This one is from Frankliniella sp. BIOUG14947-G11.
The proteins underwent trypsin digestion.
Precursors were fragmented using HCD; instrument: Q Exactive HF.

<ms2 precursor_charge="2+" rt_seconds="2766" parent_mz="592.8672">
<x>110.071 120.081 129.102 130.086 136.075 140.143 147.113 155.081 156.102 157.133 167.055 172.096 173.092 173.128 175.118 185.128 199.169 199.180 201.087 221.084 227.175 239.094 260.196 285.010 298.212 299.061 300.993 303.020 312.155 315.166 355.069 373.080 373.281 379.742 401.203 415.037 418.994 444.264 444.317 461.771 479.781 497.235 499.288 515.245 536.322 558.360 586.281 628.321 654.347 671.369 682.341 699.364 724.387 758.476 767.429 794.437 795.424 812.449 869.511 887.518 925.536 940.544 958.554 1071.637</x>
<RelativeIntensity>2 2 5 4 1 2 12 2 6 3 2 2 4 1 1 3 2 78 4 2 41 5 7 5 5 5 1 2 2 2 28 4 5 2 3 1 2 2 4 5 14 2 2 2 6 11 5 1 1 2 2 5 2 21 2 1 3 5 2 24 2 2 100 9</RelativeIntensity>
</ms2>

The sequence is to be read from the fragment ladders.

Converting the precursor at m/z 592.8672 (2+) to neutral mass gives 1183.720 Da.

y series from the C-terminal end, starting value H2O + H+ (19.018):
y1 147.113: +128.095 = K
y2 260.196: +113.083 = L/I
y3 373.281: +113.085 = L/I
y4 444.317: +71.036 = A
y5 558.360: +114.043 = N
y? 758.476: +200.116 = tentatively L/I + S, or T + V, order unknown
y? 887.518: +129.042 = E
y? 958.554: +71.036 = A
y? 1071.637: +113.083 = L/I
From the last y ion up to MH+: 113.09 = L/I

Beginning at a proton (1.007), read the b ions from the N-terminus:
b2 227.175: +226.168 = tentatively L/I + L/I
b3 298.212: +71.037 = A
b? 812.449: +514.237 = a gap that this step does not resolve
b? 925.536: +113.087 = L/I
Last b ion to MH+ minus water: 241.18 = tentatively K + L/I, order unknown

Result: LLAE(200.116 Da)NALLK, incomplete where a mass is shown. Any L could be I.

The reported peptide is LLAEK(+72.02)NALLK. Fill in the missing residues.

200.116 = K(+72.02) (calculated 200.116)
Total: 1183.718 Da calculated, 1183.720 Da from the precursor.

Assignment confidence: 0.90
Matched peaks:
- 129.102: y1-H2O
- 130.086: y1-NH3
- 147.113: y1
- 157.133: LA-CO internal
- 173.092: AE-CO internal
- 185.128: LA internal
- 199.180: a2
- 201.087: AE internal
- 227.175: b2
- 260.196: y2
- 298.212: b3
- 315.166: K(+72.02)N internal
- 373.281: y3
- 379.742: y6(2+)
- 401.203: AEK(+72.02) internal
- 444.264: y7(2+)
- 444.317: y4
- 479.781: y8(2+)
- 499.288: K(+72.02)NAL internal
- 515.245: AEK(+72.02)N internal
- 536.322: y9(2+)
- 558.360: y5
- 724.387: b6-NH3
- 758.476: y6
- 794.437: b7-H2O
- 795.424: b7-NH3
- 812.449: b7
- 869.511: y7-H2O
- 887.518: y7
- 925.536: b8
- 940.544: y8-H2O
- 958.554: y8
- 1071.637: y9